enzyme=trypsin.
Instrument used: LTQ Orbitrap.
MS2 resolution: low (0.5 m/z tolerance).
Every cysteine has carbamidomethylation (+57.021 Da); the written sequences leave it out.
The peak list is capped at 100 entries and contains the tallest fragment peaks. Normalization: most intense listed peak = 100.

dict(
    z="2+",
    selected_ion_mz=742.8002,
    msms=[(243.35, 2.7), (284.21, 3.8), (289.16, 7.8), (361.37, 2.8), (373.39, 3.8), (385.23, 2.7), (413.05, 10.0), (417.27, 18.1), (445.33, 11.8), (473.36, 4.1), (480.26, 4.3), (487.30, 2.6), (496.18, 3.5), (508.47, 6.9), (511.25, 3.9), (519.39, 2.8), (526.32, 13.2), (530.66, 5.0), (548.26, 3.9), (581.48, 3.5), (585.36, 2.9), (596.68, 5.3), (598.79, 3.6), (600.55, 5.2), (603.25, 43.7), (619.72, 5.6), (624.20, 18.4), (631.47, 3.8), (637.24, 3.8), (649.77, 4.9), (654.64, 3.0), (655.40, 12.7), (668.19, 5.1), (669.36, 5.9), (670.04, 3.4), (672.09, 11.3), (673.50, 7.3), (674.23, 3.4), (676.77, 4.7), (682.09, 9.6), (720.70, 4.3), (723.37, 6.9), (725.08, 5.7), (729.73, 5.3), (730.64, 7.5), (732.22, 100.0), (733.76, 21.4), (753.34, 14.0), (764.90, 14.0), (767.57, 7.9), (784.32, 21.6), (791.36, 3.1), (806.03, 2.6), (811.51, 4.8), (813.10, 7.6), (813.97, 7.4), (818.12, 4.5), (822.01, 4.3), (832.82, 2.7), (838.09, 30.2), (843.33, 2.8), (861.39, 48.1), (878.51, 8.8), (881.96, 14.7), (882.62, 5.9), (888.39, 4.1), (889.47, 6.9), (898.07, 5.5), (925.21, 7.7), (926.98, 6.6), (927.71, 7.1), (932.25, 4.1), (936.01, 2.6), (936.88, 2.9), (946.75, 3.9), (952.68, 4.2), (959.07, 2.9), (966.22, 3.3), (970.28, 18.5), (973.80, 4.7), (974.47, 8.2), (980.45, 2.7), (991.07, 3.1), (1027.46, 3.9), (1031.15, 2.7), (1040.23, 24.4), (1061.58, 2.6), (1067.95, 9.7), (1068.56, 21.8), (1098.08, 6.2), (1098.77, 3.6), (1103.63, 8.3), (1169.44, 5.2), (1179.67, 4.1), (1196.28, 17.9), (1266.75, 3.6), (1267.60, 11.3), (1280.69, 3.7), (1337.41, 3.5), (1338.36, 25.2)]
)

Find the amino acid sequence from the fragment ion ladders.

Since the precursor at m/z 742.8002 has charge 2+, its neutral mass is 1483.586 Da.

For the y series, read from the C-terminus and start from water plus a proton (19.018):
y? 289.16: +270.14 = possibly N + R (order not shown)
y? 417.27: +128.11 = possibly K/Q, or A + G (order not shown)
y? 603.25: +185.98 = W
y? 732.22: +128.97 = E
y? 861.39: +129.17 = E
y? 974.47: +113.08 = L/I
y? 1103.63: +129.16 = E
MH+ - last y ion: 380.96 = an unassigned stretch

b series from the N-terminal end, starting value H+ (1.007):
b? 511.25: +510.24 = an unassigned stretch
b? 624.20: +112.95 = L/I
b? 753.34: +129.14 = E
b? 1068.56: +315.22 = possibly E + W (order not shown)
b? 1196.28: +127.72 = possibly K/Q, or A + G (order not shown)
b? 1267.60: +71.32 = A
b? 1338.36: +70.76 = A
Last b -> MH+ - H2O (whole peptide): 128.22 = K/Q

Sequence with mass gaps: [380.96]ELEEW[127.72]AA(K/Q). I and L are not distinguished.

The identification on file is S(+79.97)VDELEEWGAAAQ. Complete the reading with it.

Gap 380.96 -> S(+79.97)VD (381.094)
Gap 127.72 -> GA (128.059)
The peptide's calculated mass is 1483.587 Da.

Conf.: 0.99
Marked peaks: 284.21 (b3-H3PO4), 289.16 (y3), 413.05 (b4-H3PO4), 417.27 (y5), 511.25 (b4), 526.32 (b5-H3PO4), 603.25 (y6), 624.20 (b5), 655.40 (b6-H3PO4), 732.22 (y7), 733.76 (precursor-H2O++), 753.34 (b6), 784.32 (b7-H3PO4), 843.33 (y8-H2O), 861.39 (y8), 970.28 (b8-H3PO4), 974.47 (y9), 1027.46 (b9-H3PO4), 1068.56 (b8), 1103.63 (y10), 1169.44 (b11-H3PO4), 1196.28 (b10), 1267.60 (b11), 1338.36 (b12)